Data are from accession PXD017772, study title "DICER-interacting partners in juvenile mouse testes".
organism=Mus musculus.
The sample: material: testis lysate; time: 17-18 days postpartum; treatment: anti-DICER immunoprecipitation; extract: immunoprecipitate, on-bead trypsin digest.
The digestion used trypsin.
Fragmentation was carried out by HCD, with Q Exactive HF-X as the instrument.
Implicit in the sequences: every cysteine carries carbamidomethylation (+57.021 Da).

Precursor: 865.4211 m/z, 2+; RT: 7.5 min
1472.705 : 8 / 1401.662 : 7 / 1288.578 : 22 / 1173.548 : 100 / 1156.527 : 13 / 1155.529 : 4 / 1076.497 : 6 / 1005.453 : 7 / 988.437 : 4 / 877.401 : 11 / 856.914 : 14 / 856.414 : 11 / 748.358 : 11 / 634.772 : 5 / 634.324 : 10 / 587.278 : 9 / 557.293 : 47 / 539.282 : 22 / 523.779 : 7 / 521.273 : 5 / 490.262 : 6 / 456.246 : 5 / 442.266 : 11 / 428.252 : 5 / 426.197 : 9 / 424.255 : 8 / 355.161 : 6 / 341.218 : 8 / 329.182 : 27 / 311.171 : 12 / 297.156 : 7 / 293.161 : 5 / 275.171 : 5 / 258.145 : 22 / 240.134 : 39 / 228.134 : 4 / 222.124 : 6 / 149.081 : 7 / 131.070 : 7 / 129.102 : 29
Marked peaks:
129.10,y1-H2O
240.13,b2-H2O
258.15,b2
275.17,y2
297.16,internal PAQ
311.17,b3-H2O
329.18,b3
424.26,b4-H2O
426.20,internal PAQE
428.25,internal KALD
442.27,b4
490.26,y4
539.28,b5-H2O
557.29,b5
587.28,y11^2+
748.36,y7
856.41,p-H2O^2+
856.91,p-NH3^2+
877.40,y8
988.44,y9-NH3
1005.45,y9
1076.50,y10
1155.53,y11-H2O
1156.53,y11-NH3
1173.55,y11
1288.58,y12
1401.66,y13
1472.71,y14
ID: EKALDPAQENGSSQQK [0.99]
Precursor error: -0.1 ppm
Organism: Mus musculus